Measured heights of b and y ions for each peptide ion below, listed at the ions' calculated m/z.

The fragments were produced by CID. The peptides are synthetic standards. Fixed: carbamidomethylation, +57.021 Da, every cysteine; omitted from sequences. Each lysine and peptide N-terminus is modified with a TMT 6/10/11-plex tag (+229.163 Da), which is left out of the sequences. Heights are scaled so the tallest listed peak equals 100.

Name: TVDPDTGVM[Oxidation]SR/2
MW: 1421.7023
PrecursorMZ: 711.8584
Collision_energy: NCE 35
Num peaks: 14
331.218 3 b(1)+
430.286 4 b(2)+
439.705 1 y(8)++
545.313 100 b(3)+
546.753 16 y(10)++
666.324 33 y(6)+
757.393 35 b(5)+
858.441 2 b(6)+
878.404 67 y(8)+
915.462 1 b(7)+
993.431 2 y(9)+
1014.531 3 b(8)+
1092.499 2 y(10)+
1248.598 1 b(10)+

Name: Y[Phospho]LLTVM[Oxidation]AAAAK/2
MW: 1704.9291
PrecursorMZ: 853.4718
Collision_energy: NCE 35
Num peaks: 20
376.276 85 y(1)+
447.313 78 y(2)+
473.200 54 b(1)+
518.350 88 y(3)+
586.284 57 b(2)+
589.387 71 y(4)+
660.424 75 y(5)+
699.368 100 b(3)+
800.416 38 b(4)+
807.460 77 y(6)+
899.484 57 b(5)+
906.528 34 y(7)+
1007.576 66 y(8)+
1046.520 29 b(6)+
1117.557 29 b(7)+
1120.660 27 y(9)+
1188.594 44 b(8)+
1233.744 24 y(10)+
1259.631 37 b(9)+
1330.668 43 b(10)+

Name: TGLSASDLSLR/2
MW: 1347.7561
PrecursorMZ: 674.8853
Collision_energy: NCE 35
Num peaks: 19
288.203 2 y(2)+
331.218 6 b(1)+
375.235 2 y(3)+
388.239 7 b(2)+
488.319 98 y(4)+
501.323 13 b(3)+
588.355 8 b(4)+
603.346 2 y(5)+
659.393 10 b(5)+
690.378 3 y(6)+
746.425 6 b(6)+
761.415 5 y(7)+
848.447 14 y(8)+
861.452 100 b(7)+
961.531 3 y(9)+
974.536 9 b(8)+
1018.553 14 y(10)+
1061.568 11 b(9)+
1174.652 5 b(10)+

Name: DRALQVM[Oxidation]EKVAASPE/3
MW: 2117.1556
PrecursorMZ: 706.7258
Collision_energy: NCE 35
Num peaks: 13
245.113 5 y(2)+
332.145 2 y(3)+
345.197 1 b(1)+
573.288 6 y(6)+
594.816 4 b(8)++
685.419 100 b(4)+
773.921 2 y(12)++
822.979 2 b(10)++
858.498 2 b(11)++
887.490 3 y(14)++
894.016 8 b(12)++
930.546 1 y(7)+
937.532 11 b(13)++